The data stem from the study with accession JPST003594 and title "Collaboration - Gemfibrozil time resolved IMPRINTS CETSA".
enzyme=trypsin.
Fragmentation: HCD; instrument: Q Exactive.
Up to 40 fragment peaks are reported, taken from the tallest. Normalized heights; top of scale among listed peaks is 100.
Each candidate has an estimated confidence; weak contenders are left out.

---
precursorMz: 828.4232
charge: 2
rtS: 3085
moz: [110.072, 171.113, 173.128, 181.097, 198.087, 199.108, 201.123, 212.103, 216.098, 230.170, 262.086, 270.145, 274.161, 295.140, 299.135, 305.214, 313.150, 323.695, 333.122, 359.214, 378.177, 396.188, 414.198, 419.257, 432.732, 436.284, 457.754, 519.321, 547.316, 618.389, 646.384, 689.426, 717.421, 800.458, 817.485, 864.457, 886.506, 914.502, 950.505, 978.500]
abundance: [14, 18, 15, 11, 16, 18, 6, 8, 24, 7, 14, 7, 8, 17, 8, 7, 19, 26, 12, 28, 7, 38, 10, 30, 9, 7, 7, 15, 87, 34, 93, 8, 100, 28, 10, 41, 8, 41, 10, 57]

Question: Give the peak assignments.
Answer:
int(VA) 171.113
int(TV-CO) 173.128
int(PT-H2O) 181.097
int(TN-H2O) 198.087
int(PT) 199.108
int(TV) 201.123
int(NP) 212.103
int(TN) 216.098
int(M[Oxidation]N) 262.086
int(NPT-H2O) 295.140
intact tag 305.214
int(NPT) 313.150
int(AM[Oxidation]N) 333.122
int(PTNT) 414.198
b_1+ 419.257
a_2+ 519.321
b_2+ 547.316
a_3+ 618.389
b_3+ 646.384
a_4+ 689.426
b_4+ 717.421
b_5-CH4SO+ 800.458
b_5+ 864.457
b_6-CH4SO+ 914.502
a_6+ 950.505
b_6+ 978.500

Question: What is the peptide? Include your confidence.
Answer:
- [TMTpro]-NQVAM[Oxidation]NPTNTVF	99%

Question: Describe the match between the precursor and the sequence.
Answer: The calculated value is m/z 828.4227, and the resulting error is +0.5 ppm.